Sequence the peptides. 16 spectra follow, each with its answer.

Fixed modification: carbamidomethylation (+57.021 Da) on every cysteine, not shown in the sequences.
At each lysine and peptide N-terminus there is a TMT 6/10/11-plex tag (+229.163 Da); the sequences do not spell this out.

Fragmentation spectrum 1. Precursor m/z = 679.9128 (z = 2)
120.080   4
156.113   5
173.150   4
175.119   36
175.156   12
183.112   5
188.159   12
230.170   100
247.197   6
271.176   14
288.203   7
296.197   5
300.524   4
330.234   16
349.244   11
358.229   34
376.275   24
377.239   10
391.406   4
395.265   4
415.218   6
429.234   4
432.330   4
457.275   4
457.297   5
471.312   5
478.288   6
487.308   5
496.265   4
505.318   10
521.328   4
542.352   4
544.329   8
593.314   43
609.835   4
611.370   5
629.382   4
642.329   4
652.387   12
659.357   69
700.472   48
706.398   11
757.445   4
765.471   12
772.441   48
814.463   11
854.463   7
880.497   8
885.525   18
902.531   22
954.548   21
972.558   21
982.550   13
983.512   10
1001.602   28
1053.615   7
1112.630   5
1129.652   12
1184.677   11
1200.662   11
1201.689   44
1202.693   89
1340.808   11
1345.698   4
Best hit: QVSDLISVLR (0.99)
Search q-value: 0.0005
Identified fragments:
230.170	intact tag
659.357	b(4)
772.441	b(5)
700.472	y(6)
175.119	y(1)
358.229	b(1)
1001.602	y(9)
902.531	y(8)
954.548	b(7)-H2O
972.558	b(7)
885.525	b(6)
330.234	a(1)
271.176	y(2)-NH3
544.329	b(3)
1053.615	b(8)-H2O
288.203	y(2)
415.218	int(VSDL)
457.297	b(2)
642.329	b(4)-NH3
457.275	y(4)-NH3
429.234	int(SDLI)

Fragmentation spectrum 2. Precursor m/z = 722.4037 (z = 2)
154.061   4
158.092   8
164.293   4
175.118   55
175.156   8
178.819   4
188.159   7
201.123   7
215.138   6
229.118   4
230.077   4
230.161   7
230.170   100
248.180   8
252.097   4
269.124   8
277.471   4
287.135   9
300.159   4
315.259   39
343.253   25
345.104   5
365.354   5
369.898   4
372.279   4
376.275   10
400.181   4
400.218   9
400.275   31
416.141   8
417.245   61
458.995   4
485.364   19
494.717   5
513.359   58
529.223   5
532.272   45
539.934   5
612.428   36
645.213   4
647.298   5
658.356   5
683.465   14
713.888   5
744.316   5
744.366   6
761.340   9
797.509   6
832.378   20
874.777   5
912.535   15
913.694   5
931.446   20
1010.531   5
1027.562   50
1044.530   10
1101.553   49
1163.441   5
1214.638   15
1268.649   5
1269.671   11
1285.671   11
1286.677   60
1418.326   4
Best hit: IGIVANDDLER (0.99)
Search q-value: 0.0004
Identified fragments:
230.170	intact tag
417.245	y(3)
513.359	b(3)
175.118	y(1)
1027.562	b(8)
1101.553	y(10)
532.272	y(4)
315.259	a(1)
612.428	b(4)
400.275	b(2)
343.253	b(1)
832.378	y(7)
931.446	y(8)
485.364	a(3)
912.535	b(7)
683.465	b(5)
1044.530	y(9)
761.340	y(6)
287.135	y(2)-NH3
400.218	y(3)-NH3
416.141	int(ANDD)
158.092	y(1)-NH3
201.123	int(DL-CO)
797.509	b(6)
647.298	y(5)
1010.531	b(8)-NH3
713.888	p-NH3++
345.104	int(NDD)
744.316	y(6)-NH3
372.279	a(2)
230.077	int(ND)
400.181	int(VAND)
229.118	int(DL)

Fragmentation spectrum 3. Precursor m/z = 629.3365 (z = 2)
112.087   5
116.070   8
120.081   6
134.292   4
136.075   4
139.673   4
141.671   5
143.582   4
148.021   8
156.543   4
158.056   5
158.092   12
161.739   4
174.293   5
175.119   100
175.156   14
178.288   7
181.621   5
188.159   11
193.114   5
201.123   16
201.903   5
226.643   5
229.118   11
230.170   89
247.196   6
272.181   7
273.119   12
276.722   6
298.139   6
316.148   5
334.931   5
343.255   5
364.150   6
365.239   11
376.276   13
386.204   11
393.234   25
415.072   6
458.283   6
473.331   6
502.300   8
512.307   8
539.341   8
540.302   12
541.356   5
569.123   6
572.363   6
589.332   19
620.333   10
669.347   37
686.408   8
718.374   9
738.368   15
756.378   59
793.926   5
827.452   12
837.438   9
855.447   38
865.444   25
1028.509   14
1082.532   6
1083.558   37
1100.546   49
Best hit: YFESVLDR (0.99)
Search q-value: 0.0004
Identified fragments:
175.119	y(1)
230.170	intact tag
756.378	b(4)
855.447	b(5)
669.347	b(3)
1083.558	b(7)
393.234	b(1)
865.444	y(7)
589.332	y(5)
201.123	int(LD-CO)
738.368	b(4)-H2O
540.302	b(2)
273.119	y(2)-NH3
158.092	y(1)-NH3
827.452	a(5)
386.204	y(3)-NH3
229.118	int(LD)
365.239	a(1)
620.333	p-H2O++
718.374	y(6)
837.438	b(5)-H2O
512.307	a(2)
502.300	y(4)
364.150	int(FES)
120.081	imm F
112.087	imm R-NH3
136.075	imm Y

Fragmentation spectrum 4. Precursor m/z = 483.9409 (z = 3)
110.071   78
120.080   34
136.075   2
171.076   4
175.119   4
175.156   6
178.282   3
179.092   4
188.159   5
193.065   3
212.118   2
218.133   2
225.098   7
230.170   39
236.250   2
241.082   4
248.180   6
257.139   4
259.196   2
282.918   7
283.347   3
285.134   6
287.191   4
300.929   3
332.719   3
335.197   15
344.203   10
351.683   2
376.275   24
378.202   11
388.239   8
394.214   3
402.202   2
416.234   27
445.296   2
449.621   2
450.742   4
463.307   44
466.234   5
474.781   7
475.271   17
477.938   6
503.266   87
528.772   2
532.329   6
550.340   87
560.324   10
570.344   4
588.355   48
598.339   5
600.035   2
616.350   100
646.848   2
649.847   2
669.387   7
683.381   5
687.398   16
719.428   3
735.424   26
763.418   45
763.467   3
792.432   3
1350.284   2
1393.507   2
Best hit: GESLFHSSK (0.99)
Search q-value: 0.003
Identified fragments:
616.350	b(4)
550.340	y(3)
503.266	b(3)
110.071	imm H
588.355	a(4)
763.418	b(5)
463.307	y(2)
230.170	intact tag
120.080	imm F
416.234	b(2)
735.424	a(5)
376.275	y(1)
475.271	a(3)
687.398	y(4)
335.197	y(4)-H2O++
344.203	y(4)++
388.239	a(2)
669.387	y(4)-H2O
225.098	int(HS)
285.134	int(FH)
477.938	p-H2O+++
532.329	y(3)-H2O
598.339	b(4)-H2O
287.191	b(1)
257.139	int(FH-CO)
450.742	b(6)++
445.296	y(2)-H2O
528.772	b(8)-H2O++
259.196	a(1)

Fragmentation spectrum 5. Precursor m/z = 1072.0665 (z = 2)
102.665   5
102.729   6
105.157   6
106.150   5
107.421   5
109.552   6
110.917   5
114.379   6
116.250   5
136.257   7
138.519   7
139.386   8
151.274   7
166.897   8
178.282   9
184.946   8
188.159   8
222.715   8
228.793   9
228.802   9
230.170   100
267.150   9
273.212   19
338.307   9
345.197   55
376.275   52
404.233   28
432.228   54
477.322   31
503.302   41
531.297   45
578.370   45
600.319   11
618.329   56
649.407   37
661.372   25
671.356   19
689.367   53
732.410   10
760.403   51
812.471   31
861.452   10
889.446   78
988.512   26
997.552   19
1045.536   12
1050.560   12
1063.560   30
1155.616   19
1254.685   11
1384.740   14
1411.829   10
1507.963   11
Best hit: DSVSAAEVGTGQYATTK (0.99)
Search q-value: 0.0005
Identified fragments:
230.170	intact tag
889.446	b(7)
618.329	b(4)
345.197	b(1)
432.228	b(2)
689.367	b(5)
376.275	y(1)
760.403	b(6)
578.370	y(3)
531.297	b(3)
503.302	a(3)
649.407	y(4)
477.322	y(2)
812.471	y(5)
1063.560	p-NH3++
404.233	a(2)
988.512	b(8)
661.372	a(5)
671.356	b(5)-H2O
997.552	y(7)
1155.616	y(9)
1045.536	b(9)
600.319	b(4)-H2O
1254.685	y(10)
732.410	a(6)
861.452	a(7)

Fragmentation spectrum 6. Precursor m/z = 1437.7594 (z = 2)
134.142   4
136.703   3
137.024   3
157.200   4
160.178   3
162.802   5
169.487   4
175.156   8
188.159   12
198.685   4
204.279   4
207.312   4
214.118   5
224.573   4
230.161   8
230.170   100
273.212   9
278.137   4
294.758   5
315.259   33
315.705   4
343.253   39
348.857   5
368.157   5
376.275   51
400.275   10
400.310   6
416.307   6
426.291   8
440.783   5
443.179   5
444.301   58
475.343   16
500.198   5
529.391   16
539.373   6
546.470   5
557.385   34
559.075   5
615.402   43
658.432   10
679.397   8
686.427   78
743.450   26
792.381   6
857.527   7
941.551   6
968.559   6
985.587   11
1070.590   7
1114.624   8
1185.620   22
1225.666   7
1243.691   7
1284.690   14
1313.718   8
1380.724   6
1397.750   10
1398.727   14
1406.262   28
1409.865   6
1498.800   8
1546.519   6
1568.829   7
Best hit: ITLEGPTEDVNVAQEQIEGM[Oxidation]VK (0.99)
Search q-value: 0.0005
Identified fragments:
230.170	intact tag
686.427	b(4)
444.301	b(2)
376.275	y(1)
615.402	y(4)-CH4SO
343.253	b(1)
557.385	b(3)
315.259	a(1)
743.450	b(5)
1185.620	b(9)
529.391	a(3)
475.343	y(2)
1284.690	b(10)
1398.727	b(11)
985.587	y(7)-CH4SO
658.432	a(4)
1313.718	y(10)-CH4SO
679.397	y(4)
426.291	b(2)-H2O
1114.624	y(8)-CH4SO
1568.829	b(13)
857.527	y(6)-CH4SO
1070.590	b(8)
416.307	a(2)
1380.724	b(11)-H2O
539.373	b(3)-H2O
941.551	b(7)
443.179	int(PTED)
214.118	int(VN)

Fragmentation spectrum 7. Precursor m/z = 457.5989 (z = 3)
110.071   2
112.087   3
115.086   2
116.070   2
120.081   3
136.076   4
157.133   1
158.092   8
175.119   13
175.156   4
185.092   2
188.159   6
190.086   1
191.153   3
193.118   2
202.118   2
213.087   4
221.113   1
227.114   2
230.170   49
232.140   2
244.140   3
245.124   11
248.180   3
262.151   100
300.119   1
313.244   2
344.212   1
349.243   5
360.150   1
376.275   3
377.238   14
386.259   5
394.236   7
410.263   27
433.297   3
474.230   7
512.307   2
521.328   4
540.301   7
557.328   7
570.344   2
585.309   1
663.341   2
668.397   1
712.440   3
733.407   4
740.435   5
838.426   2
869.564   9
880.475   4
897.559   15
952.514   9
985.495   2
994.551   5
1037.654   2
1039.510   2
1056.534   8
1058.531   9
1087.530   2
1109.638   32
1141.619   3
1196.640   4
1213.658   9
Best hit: FYKPDSR (0.95)
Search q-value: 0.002
Identified fragments:
262.151	y(2)
230.170	intact tag
1109.638	b(5)
897.559	b(3)
377.238	b(1)
175.119	y(1)
245.124	y(2)-NH3
869.564	a(3)
158.092	y(1)-NH3
540.301	b(2)
474.230	y(4)
349.243	a(1)
994.551	y(6)
521.328	int(YK)
733.407	int(YKPD)
213.087	int(PD)
136.076	imm Y
244.140	y(2)-H2O
112.087	imm R-NH3
120.081	imm F
512.307	a(2)
185.092	int(PD-CO)
570.344	int(KPD)
300.119	int(PDS)
360.150	y(3)-NH3

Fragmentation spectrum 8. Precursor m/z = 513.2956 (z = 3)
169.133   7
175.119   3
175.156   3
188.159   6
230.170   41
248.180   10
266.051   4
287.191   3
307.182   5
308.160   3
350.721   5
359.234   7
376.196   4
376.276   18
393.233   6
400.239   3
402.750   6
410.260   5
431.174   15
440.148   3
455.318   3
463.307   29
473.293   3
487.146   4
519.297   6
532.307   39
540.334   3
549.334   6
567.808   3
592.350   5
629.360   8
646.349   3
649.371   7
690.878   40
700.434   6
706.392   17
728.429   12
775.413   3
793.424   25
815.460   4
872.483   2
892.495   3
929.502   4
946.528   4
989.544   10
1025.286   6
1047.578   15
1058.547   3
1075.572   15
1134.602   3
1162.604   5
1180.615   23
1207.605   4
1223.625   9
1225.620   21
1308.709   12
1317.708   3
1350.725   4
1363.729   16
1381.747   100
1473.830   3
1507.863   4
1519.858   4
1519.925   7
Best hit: YRPVSGGESK (0.99)
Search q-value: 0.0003
Identified fragments:
230.170	intact tag
532.307	b(2)-NH3
463.307	y(2)
793.424	y(6)
376.276	y(1)
706.392	y(5)
1075.572	b(8)
1047.578	a(8)
728.429	b(4)-NH3
989.544	y(8)
629.360	b(3)-NH3
649.371	y(4)
549.334	b(2)
393.233	b(1)
1162.604	b(9)
592.350	y(3)
929.502	b(7)-NH3
946.528	b(7)
815.460	b(5)-NH3
1134.602	a(9)
775.413	y(6)-H2O
892.495	y(7)
1058.547	b(8)-NH3
872.483	b(6)-NH3

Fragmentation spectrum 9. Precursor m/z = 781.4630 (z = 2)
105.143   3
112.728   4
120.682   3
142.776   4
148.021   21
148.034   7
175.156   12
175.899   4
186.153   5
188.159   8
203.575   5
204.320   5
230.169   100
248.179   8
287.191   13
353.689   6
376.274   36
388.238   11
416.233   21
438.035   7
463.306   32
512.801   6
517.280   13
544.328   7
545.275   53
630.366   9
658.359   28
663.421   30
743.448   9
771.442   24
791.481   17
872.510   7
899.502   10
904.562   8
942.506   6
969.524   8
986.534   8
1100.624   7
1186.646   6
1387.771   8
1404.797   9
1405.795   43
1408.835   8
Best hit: GEELLQSLSK (0.99)
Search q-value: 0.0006
Identified fragments:
230.169	intact tag
545.275	b(3)
376.274	y(1)
463.306	y(2)
663.421	y(4)
658.359	b(4)
771.442	b(5)
416.233	b(2)
791.481	y(5)
287.191	b(1)
517.280	a(3)
388.238	a(2)
899.502	b(6)
630.366	a(4)
743.448	a(5)
904.562	y(6)
986.534	b(7)
1186.646	b(9)

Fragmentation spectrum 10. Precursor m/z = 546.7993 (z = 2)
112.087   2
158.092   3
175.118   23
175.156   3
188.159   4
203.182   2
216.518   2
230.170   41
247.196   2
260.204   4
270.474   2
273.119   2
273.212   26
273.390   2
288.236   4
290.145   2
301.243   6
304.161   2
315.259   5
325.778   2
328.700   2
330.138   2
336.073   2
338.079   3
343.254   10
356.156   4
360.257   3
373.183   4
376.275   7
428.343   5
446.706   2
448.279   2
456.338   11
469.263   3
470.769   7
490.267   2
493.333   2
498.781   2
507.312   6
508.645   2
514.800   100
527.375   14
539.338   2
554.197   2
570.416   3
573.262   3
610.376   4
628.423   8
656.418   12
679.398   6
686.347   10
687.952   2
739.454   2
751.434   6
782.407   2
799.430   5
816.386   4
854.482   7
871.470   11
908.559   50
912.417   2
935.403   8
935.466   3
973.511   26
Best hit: LIAEM[Oxidation]DR (0.98)
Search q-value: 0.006
Identified fragments:
514.800	p-CH4SO++
230.170	intact tag
175.118	y(1)
527.375	b(3)
656.418	b(4)
456.338	b(2)
343.254	b(1)
686.347	y(6)-CH4SO
628.423	a(4)
854.482	b(6)-CH4SO
315.259	a(1)
428.343	a(2)
373.183	y(3)-CH4SO
158.092	y(1)-NH3
573.262	y(5)-CH4SO
290.145	y(2)
112.087	imm R-NH3
739.454	b(5)-CH4SO
273.119	y(2)-NH3

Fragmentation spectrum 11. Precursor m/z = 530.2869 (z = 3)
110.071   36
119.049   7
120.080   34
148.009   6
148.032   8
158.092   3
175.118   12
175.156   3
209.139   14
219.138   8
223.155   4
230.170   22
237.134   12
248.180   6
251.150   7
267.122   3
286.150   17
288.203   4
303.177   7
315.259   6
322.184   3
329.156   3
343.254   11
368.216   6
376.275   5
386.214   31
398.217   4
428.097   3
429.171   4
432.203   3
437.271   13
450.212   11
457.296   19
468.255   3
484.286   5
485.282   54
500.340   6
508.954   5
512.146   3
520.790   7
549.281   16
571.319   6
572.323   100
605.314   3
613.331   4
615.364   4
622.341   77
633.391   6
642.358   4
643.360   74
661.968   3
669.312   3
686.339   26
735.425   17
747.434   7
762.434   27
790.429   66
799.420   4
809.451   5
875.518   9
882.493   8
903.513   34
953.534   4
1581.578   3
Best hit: INDAFLHVM[Oxidation]QR (0.99)
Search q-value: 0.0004
Identified fragments:
572.323	b(3)
622.341	y(5)-CH4SO
643.360	b(4)
790.429	b(5)
485.282	y(4)-CH4SO
110.071	imm H
120.080	imm F
903.513	b(6)
386.214	y(3)-CH4SO
762.434	a(5)
686.339	y(5)
230.170	intact tag
457.296	b(2)
735.425	y(6)-CH4SO
286.150	y(2)-NH3
549.281	y(4)
209.139	int(HV-CO)
175.118	y(1)
237.134	int(HV)
343.254	b(1)
450.212	y(3)
875.518	a(6)
882.493	y(7)-CH4SO
520.790	b(7)++
251.150	int(LH)
303.177	y(2)
315.259	a(1)
508.954	p-CH4SO+++
223.155	int(LH-CO)
615.364	a(4)
398.217	int(FLH)
799.420	y(6)
953.534	y(8)-CH4SO
158.092	y(1)-NH3
669.312	y(5)-NH3
432.203	y(3)-H2O

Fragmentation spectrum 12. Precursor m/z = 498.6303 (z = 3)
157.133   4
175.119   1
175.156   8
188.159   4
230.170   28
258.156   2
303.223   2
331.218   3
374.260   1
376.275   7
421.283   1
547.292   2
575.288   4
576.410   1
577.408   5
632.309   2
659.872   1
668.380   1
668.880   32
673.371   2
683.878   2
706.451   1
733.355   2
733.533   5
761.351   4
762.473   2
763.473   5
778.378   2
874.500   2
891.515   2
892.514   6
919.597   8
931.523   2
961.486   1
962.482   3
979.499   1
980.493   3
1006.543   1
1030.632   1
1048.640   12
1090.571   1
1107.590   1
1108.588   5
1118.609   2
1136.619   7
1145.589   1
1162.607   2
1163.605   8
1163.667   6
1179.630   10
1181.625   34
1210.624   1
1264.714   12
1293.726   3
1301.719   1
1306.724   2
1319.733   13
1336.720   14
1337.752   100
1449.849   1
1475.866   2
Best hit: TDEGEKK (0.90)
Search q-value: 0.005
Identified fragments:
230.170	intact tag
1048.640	y(5)
919.597	y(4)
376.275	y(1)
1163.667	y(6)
733.533	y(2)
761.351	b(5)
575.288	b(3)
331.218	b(1)
632.309	b(4)
1118.609	b(6)
303.223	a(1)
547.292	a(3)
733.355	a(5)
1030.632	y(5)-H2O

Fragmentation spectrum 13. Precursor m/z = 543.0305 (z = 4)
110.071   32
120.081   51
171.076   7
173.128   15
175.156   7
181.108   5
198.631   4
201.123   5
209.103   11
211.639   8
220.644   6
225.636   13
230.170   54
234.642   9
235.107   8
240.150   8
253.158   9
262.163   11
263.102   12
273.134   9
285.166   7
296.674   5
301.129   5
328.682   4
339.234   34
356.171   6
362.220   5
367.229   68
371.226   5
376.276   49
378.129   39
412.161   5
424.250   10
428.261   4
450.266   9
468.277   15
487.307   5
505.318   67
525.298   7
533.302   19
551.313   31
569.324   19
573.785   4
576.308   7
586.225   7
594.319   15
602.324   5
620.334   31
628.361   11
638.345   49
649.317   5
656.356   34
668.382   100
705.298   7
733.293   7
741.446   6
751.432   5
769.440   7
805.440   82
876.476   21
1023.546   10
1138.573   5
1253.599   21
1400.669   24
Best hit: HTTSIFDDFAHYEK (0.99)
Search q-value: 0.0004
Identified fragments:
668.382	y(3)
805.440	y(4)
367.229	b(1)
505.318	y(2)
230.170	intact tag
120.081	imm F
376.276	y(1)
638.345	b(4)-H2O
378.129	int(FDD)
339.234	a(1)
656.356	b(4)
110.071	imm H
551.313	b(3)-H2O
1400.669	y(9)
876.476	y(5)
1253.599	y(8)
569.324	b(3)
468.277	b(2)
173.128	int(SI-CO)
225.636	b(2)-H2O++
263.102	int(FD)
628.361	a(4)
209.103	int(AH)
1023.546	y(6)
450.266	b(2)-H2O
273.134	int(HY-CO)
234.642	b(2)++
235.107	int(FD-CO)
285.166	b(3)++
769.440	b(5)
356.171	int(FAH)
741.446	a(5)
1138.573	y(7)
751.432	b(5)-H2O
301.129	int(HY)
201.123	int(SI)
181.108	int(AH-CO)
487.307	y(2)-H2O
328.682	b(4)++
573.785	b(8)++

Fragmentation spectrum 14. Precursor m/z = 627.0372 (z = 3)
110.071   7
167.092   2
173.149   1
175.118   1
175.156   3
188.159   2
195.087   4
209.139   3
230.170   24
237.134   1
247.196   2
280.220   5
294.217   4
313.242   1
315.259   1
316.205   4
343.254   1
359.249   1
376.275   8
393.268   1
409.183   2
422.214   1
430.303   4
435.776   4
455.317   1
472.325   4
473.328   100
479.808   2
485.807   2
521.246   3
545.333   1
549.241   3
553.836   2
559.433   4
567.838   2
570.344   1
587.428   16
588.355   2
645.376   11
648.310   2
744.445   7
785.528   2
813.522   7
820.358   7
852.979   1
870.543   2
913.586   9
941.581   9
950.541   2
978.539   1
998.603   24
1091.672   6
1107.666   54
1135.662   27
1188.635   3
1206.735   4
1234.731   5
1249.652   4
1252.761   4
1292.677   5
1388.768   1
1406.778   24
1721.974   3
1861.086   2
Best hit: KPEGAGHVGDPK (0.99)
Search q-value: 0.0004
Identified fragments:
473.328	y(2)
1107.666	a(7)
1135.662	b(7)
1406.778	b(10)
230.170	intact tag
998.603	b(6)
587.428	b(1)
645.376	y(4)
913.586	a(5)
941.581	b(5)
376.275	y(1)
110.071	imm H
744.445	y(5)
813.522	b(3)
1234.731	b(8)
1292.677	y(11)
435.776	b(4)++
559.433	a(1)
1206.735	a(8)
195.087	int(GH)
294.217	b(1)++
549.241	int(PEGAGH)
209.139	int(HV-CO)
870.543	b(4)
167.092	int(GH-CO)
409.183	int(HVGD)
588.355	y(3)
785.528	a(3)
570.344	y(3)-H2O
1388.768	b(10)-H2O
359.249	y(1)-NH3
455.317	y(2)-H2O
237.134	int(HV)

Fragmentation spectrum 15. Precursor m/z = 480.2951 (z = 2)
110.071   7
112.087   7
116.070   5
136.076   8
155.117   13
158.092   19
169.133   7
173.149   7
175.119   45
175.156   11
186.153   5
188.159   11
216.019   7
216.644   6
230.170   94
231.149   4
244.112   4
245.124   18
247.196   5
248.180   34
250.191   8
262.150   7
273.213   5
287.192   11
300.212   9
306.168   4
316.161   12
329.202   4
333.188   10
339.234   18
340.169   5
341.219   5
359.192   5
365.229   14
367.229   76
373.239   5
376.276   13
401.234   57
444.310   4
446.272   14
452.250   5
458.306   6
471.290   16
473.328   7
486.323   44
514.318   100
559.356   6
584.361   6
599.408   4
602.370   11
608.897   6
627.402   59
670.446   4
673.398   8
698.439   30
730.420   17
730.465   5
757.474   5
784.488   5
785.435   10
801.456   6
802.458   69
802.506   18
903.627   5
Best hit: GNILASR (0.99)
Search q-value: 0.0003
Identified fragments:
514.318	b(3)
230.170	intact tag
627.402	b(4)
401.234	b(2)
175.119	y(1)
486.323	a(3)
698.439	b(5)
158.092	y(1)-NH3
245.124	y(2)-NH3
471.290	p-H2O++
446.272	y(4)
316.161	y(3)-NH3
287.192	b(1)
333.188	y(3)
673.398	y(6)
112.087	imm R-NH3
262.150	y(2)
559.356	y(5)
373.239	a(2)
341.219	int(NIL)
599.408	a(4)
670.446	a(5)

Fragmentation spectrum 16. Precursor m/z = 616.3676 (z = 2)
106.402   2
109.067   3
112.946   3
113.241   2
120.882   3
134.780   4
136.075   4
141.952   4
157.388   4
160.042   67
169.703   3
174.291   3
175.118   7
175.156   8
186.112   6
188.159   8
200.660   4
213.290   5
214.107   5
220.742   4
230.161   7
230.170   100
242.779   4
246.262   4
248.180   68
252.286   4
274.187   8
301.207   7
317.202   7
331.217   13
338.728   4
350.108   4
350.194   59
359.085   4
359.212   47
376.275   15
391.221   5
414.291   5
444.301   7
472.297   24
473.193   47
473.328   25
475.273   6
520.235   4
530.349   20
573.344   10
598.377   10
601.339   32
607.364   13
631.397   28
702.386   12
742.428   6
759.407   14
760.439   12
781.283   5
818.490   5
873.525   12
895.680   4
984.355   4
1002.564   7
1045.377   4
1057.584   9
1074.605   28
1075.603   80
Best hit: ELETGPK (0.99)
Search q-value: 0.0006
Identified fragments:
230.170	intact tag
359.212	b(1)
601.339	b(3)
631.397	y(4)
473.328	y(2)
472.297	b(2)
530.349	y(3)
376.275	y(1)
759.407	b(5)
607.364	p-H2O++
331.217	a(1)
702.386	b(4)
873.525	y(6)
760.439	y(5)
573.344	a(3)
444.301	a(2)
742.428	y(5)-H2O

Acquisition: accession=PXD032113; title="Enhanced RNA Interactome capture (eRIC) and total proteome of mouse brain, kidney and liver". Derived from Mus musculus. Digestion enzyme: trypsin. The spectra were recorded on Orbitrap Fusion Lumos.